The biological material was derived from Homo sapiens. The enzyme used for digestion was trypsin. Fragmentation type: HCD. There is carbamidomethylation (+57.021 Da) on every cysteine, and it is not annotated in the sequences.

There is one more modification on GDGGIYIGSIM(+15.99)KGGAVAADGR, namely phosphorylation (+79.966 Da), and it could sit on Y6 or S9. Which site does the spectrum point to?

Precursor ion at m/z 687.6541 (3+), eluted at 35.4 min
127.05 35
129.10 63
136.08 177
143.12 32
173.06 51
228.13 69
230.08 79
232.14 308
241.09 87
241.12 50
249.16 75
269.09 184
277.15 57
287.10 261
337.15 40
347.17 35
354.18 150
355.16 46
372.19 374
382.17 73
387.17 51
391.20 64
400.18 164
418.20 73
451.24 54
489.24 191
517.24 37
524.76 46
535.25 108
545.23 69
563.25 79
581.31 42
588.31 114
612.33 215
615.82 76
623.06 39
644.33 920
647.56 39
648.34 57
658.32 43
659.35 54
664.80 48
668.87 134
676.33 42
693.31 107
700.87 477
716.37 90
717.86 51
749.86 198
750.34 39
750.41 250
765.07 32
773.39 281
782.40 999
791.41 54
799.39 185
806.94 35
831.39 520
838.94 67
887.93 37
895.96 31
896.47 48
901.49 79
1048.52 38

Site = S9; peptide = GDGGIYIGS(+79.97)IM(+15.99)KGGAVAADGR. The observation of b6 at 563.25, y14++ at 693.31 and y15++ at 749.86 is consistent with S9 and inconsistent with Y6.

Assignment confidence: confident
Explained peaks: imm Y at 136.08, b2 at 173.06, internal-GGI at 228.13, b3 at 230.08, y2 at 232.14, internal-IY-CO at 249.16, b4-H2O at 269.09, internal-IY at 277.15, b4 at 287.10, y3 at 347.17, a5 at 372.19, b5-H2O at 382.17, internal-GGIY at 391.20, b5 at 400.18, y4 at 418.20, y10++ at 451.24, y5 at 489.24, y11++ at 524.76, a6 at 535.25, b6-H2O at 545.23, b6 at 563.25, y12++ at 581.31, y6 at 588.31, y13-H3PO4++ at 615.82, y14-H3PO4++ at 644.33, a7 at 648.34, b7-H2O at 658.32, y7 at 659.35, y13++ at 664.80, b7 at 676.33, y14++ at 693.31, y15-H3PO4++ at 700.87, y8 at 716.37, y15-CH4SO++ at 717.86, y15++ at 749.86, y9 at 773.39, y16-H3PO4++ at 782.40, y16-CH4SO++ at 799.39, y16++ at 831.39, y17-H3PO4++ at 838.94, y17++ at 887.93, y19-H3PO4++ at 895.96, y19-H3PO4++ 13C at 896.47, y10 at 901.49, y11 at 1048.52